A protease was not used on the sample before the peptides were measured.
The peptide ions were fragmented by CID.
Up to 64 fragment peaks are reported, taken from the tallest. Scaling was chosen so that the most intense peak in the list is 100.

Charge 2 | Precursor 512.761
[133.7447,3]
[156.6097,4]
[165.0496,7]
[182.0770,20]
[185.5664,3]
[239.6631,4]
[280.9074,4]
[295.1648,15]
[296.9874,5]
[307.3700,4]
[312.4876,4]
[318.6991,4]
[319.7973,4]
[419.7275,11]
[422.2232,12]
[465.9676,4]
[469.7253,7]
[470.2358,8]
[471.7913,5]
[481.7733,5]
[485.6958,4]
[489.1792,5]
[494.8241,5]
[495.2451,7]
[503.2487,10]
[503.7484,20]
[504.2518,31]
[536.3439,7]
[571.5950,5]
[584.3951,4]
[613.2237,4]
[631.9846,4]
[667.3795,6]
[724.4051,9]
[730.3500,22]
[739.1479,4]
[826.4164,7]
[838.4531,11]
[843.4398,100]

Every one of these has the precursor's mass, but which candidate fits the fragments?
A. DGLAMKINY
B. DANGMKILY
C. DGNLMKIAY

Option: B; peptide: DANGMKILY. b and y ions matched in the spectrum: 2 for A, 10 for B and 2 for C.

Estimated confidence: 0.99
Peak identities: 843.4398: b(8), 504.2518: p-NH3++, 730.3500: b(7), 295.1648: y(2), 422.2232: b(8)++, 838.4531: y(7), 419.7275: y(7)++, 724.4051: y(6), 536.3439: y(4), 826.4164: b(8)-NH3, 667.3795: y(5), 489.1792: b(5)